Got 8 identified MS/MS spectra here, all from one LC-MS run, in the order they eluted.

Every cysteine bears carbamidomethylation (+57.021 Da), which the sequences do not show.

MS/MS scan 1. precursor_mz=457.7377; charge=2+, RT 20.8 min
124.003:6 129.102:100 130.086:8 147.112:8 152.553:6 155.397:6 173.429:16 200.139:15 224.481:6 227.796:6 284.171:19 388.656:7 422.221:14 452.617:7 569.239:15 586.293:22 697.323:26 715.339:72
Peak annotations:
- y(1)-18, 129.102
- y(1)-17, 130.086
- y(1), 147.112
- b(2), 200.139
- y(2), 284.171
- y(7)(2+), 422.221
- y(5), 586.293
- y(6)-18, 697.323
- y(6), 715.339
Possible identities:
1) AKENTSHK - 0.99
Modified residues: none
Molecular formula: C37H63N13O14
Bonds covered: 5 of 7
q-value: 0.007
Protein's organism: Homo sapiens

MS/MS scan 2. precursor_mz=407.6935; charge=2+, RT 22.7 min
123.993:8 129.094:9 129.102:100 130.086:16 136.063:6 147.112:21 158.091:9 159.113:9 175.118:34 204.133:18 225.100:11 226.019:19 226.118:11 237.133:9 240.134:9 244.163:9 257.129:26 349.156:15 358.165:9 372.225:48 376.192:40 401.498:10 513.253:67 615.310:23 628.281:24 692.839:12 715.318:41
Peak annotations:
- y(1)-17, 158.091
- a(2), 159.113
- y(1), 175.118
- internal HS, 225.100
- y(4)(2+), 257.129
- y(6)-18(2+), 349.156
- y(6)(2+), 358.165
- y(3), 376.192
- y(4), 513.253
- y(5), 628.281
- y(6), 715.318
Possible identities:
1) VSDHSNR - 0.99
Modified residues: none
Molecular formula: C31H51N13O13
Bonds covered: 5 of 6
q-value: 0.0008

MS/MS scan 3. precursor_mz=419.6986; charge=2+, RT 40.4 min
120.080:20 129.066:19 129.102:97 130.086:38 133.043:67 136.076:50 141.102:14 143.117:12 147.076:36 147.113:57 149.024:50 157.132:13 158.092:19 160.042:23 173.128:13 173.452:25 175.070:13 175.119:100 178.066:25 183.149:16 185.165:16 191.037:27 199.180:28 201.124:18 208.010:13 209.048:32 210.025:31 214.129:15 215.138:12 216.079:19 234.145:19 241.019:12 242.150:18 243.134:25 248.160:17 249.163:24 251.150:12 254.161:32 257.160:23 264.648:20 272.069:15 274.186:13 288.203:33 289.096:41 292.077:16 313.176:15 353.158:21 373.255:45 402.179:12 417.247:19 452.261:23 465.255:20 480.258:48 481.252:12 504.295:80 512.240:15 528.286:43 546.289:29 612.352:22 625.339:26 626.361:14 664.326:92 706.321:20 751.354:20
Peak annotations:
- Imm-C(cam), 133.043
- a(2), 147.076
- y(1)-17, 158.092
- b(2), 175.070
- y(1), 175.119
- y(2)-17, 257.160
- y(2), 274.186
- y(3), 373.255
- y(4), 504.295
- y(5), 664.326
- y(6), 751.354
Possible identities:
1) SSCMVVR - 0.99
Modified residues: only the fixed ones
Molecular formula: C32H59N11O11S2
Bonds covered: 6 of 6
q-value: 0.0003
Protein's organism: Homo sapiens

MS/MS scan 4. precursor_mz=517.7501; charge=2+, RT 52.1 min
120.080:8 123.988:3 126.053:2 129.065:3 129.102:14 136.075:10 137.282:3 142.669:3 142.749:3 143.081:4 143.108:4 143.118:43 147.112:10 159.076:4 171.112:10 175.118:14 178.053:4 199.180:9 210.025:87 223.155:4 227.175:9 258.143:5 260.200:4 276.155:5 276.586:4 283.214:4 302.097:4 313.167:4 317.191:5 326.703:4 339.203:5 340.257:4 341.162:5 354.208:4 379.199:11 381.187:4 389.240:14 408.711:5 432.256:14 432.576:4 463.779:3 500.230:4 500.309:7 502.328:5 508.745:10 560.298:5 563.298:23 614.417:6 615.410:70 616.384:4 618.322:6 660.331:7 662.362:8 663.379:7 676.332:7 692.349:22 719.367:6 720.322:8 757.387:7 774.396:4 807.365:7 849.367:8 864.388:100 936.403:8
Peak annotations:
- a(2), 143.118
- b(2), 171.112
- y(1), 175.118
- internal GTV, 258.143
- internal GDE, 302.097
- y(4), 432.256
- precursor-18(2+), 508.745
- y(5), 563.298
- y(6), 692.349
- y(7), 807.365
- y(8), 864.388
Possible identities:
1) AVGDEMGTVR - 0.99
Modified residues: none
Molecular formula: C41H71N13O16S
Bonds covered: 6 of 9
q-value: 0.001
Protein's organism: Homo sapiens

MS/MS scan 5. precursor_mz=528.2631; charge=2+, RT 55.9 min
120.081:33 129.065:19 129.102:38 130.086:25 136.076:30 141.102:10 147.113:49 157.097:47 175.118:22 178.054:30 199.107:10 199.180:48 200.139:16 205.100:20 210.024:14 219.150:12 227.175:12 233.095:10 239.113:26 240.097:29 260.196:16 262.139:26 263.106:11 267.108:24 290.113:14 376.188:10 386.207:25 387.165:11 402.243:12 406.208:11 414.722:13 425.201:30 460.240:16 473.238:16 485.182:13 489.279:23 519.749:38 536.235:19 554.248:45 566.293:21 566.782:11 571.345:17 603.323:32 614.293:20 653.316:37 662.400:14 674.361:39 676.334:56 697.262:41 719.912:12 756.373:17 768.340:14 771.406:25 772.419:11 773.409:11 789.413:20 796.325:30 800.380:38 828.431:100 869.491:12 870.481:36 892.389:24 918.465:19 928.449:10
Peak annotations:
- y(1)-18, 129.102
- y(1)-17, 130.086
- y(1), 147.113
- a(2), 239.113
- y(2), 260.196
- b(2), 267.108
- y(7)-18(2+), 386.207
- b(4), 485.182
- precursor-17(2+), 519.749
- y(5), 571.345
- b(6), 697.262
- y(7)-18, 771.406
- y(7), 789.413
- b(7), 796.325
- y(8), 918.465
Possible identities:
1) HESMPDVLK - 0.99
Modified residues: none
Molecular formula: C45H74N12O15S
Bonds covered: 6 of 8
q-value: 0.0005
Protein's organism: Homo sapiens
Probably mixed in: QQFVEYDK [z=2] - y(2) 262.139, y(3) 425.201, y(4) 554.248, y(5) 653.316, y(6) 800.380

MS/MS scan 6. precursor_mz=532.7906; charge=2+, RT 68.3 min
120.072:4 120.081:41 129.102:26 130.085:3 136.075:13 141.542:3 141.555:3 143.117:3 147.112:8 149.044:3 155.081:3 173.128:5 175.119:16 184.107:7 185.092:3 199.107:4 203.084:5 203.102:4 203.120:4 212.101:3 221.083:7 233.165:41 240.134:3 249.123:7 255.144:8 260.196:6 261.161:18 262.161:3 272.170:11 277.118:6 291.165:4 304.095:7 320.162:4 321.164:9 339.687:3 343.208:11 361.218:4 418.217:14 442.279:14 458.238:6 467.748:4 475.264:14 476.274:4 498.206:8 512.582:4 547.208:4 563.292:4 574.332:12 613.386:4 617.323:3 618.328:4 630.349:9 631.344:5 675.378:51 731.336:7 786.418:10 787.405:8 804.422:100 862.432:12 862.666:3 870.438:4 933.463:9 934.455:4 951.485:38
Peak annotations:
- Imm-F, 120.081
- y(1), 175.119
- a(2), 233.165
- internal FE-28, 249.123
- b(2), 261.161
- internal FE, 277.118
- y(3)-18, 343.208
- y(3), 361.218
- y(4)-17, 458.238
- y(4), 475.264
- y(5), 574.332
- y(6), 675.378
- y(7)-18, 786.418
- y(7)-17, 787.405
- y(7), 804.422
- y(8)-17, 934.455
- y(8), 951.485
Possible identities:
1) IFETVNSVR - 0.99
Modified residues: none
Molecular formula: C47H77N13O15
Bonds covered: 7 of 8
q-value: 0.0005
Protein's organism: Homo sapiens

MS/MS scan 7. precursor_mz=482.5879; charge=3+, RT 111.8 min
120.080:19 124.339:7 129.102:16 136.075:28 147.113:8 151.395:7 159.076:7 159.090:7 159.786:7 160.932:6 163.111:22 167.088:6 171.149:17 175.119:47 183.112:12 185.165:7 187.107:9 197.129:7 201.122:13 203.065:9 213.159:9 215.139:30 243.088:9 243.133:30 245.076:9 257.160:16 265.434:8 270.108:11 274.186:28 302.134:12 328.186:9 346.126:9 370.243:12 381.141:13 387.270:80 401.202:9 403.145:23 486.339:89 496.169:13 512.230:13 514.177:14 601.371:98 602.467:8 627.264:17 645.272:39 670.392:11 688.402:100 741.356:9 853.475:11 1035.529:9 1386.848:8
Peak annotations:
- internal GT, 159.076
- y(1), 175.119
- internal LS-18, 183.112
- internal VL-28, 185.165
- internal LS, 201.122
- internal SD, 203.065
- internal VL, 213.159
- a(2), 215.139
- b(2), 243.133
- internal ED, 245.076
- y(2)-17, 257.160
- y(2), 274.186
- internal SDV, 302.134
- internal DVL, 328.186
- internal TED, 346.126
- y(3)-17, 370.243
- y(3), 387.270
- b(4), 401.202
- internal GTED, 403.145
- y(4), 486.339
- b(5)-18, 512.230
- y(5), 601.371
- b(6)-18, 627.264
- b(6), 645.272
- y(6)-18, 670.392
- y(6), 688.402
Possible identities:
1) LEGTEDLSDVLVR - 0.99
Modified residues: none
Molecular formula: C61H104N16O24
Bonds covered: 9 of 12
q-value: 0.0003
Protein's organism: Homo sapiens

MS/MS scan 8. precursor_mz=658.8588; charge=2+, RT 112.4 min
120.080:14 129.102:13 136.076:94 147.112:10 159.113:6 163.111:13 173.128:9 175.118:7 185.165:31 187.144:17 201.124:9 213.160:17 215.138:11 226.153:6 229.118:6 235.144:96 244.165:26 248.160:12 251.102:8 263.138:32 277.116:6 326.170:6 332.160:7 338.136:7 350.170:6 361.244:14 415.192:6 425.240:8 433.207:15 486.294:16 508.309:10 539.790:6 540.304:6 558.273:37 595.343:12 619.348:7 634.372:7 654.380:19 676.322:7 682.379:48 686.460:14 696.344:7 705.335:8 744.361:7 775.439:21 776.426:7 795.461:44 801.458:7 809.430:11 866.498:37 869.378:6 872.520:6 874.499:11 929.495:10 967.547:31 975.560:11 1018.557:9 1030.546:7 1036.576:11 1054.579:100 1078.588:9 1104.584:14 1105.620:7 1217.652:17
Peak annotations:
- Imm-F, 120.080
- y(1)-18, 129.102
- Imm-Y, 136.076
- y(1), 147.112
- internal LS-28, 173.128
- internal LT-28, 187.144
- internal LS, 201.124
- internal LT, 215.138
- a(2), 235.144
- y(2), 248.160
- internal YS, 251.102
- b(2), 263.138
- b(3)-18, 332.160
- b(3), 350.170
- y(3), 361.244
- y(8)-17(2+), 425.240
- b(4)-18, 433.207
- y(4), 508.309
- y(5), 595.343
- y(6), 682.379
- y(7), 795.461
- y(8), 866.498
- y(9), 967.547
- y(10)-18, 1036.576
- y(10), 1054.579
- y(11), 1217.652
Possible identities:
1) VYSTALSSFLTK - 0.99
Modified residues: none
Molecular formula: C61H97N13O19
Bonds covered: 11 of 11
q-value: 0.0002
Protein's organism: Homo sapiens

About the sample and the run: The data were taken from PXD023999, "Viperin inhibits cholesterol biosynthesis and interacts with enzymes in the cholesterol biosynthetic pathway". The sample was prepared from Homo sapiens. The study asks how the antiviral protein viperin affects cholesterol biosynthesis and which proteins it binds. FLAG-tagged viperin or empty vector was expressed in HEK293T cells, and anti-FLAG immunoprecipitates were analysed by label-free proteomics in triplicate to define the viperin interactome. Sample conditions: strain: HEK293T; material: cells; genotype: 3x-FLAG empty vector; treatment: anti-FLAG pull-down; extract: anti-FLAG immunoprecipitation. The protein sample was treated with trypsin for digestion. Fragmentation by HCD; spectra measured on Orbitrap Fusion.